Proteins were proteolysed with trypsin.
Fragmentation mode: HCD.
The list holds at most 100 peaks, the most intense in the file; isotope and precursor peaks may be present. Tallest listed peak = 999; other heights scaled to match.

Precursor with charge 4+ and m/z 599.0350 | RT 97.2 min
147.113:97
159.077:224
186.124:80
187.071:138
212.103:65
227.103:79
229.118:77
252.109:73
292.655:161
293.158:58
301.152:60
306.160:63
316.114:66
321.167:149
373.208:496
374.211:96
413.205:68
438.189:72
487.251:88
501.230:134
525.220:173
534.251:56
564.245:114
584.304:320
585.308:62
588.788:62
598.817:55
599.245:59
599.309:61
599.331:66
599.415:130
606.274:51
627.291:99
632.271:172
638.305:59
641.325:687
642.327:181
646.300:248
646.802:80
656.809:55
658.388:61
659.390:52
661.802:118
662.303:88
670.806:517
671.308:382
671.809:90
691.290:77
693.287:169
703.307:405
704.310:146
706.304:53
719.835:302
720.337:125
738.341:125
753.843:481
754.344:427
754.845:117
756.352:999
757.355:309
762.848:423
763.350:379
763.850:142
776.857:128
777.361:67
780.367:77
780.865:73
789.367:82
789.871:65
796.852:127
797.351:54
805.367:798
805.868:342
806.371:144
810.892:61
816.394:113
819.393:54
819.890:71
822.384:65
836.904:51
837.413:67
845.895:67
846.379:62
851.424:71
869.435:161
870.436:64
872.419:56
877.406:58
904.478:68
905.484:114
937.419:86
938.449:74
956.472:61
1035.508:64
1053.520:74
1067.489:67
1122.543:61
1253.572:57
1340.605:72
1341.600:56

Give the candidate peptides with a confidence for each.
GKDEAMAIGGHWSPSLDGPNPEK
Chance of being right: 0.99
Next best: none in contention

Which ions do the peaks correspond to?
y1 147.113
y3 373.208
y4 487.251
y5 584.304
y5++ 292.655
y6 641.325
y6++ 321.167
y7 756.352
y8 869.435
y9 956.472
y10 1053.520
y15++ 789.367
b2 186.124
b3 301.152
b5 501.230
b6 632.271
b7 703.307
b8 816.394
b11 1067.489
b11++ 534.251
b12 1253.572
b12++ 627.291
b13 1340.605
b13++ 670.806
b15++ 762.848
b16++ 819.393
y7-H2O 738.341
y8-H2O 851.424
y9-H2O 938.449
y10-H2O 1035.508
y11-H2O 1122.543
y15-H2O++ 780.367
y16-H2O++ 836.904
y17-H2O++ 872.419
b13-H2O++ 661.802
b15-H2O++ 753.843
PN internal 212.103
PE internal 227.103
LD internal 229.118
GGH internal 252.109
DEA internal 316.114
PSLD internal 413.205
GGHW internal 438.189
y5++ iso1 293.158
y3 iso1 374.211
y5 iso1 585.308
y6 iso1 642.327
b13-H2O++ iso1 662.303
b13++ iso1 671.308
b13++ iso2 671.809
b7 iso1 704.310
b15-H2O++ iso1 754.344
b15-H2O++ iso2 754.845
y7 iso1 757.355
b15++ iso1 763.350
b15++ iso2 763.850
y15-H2O++ iso1 780.865
y15++ iso1 789.871
b16++ iso1 819.890
y8 iso1 870.436
b13 iso1 1341.600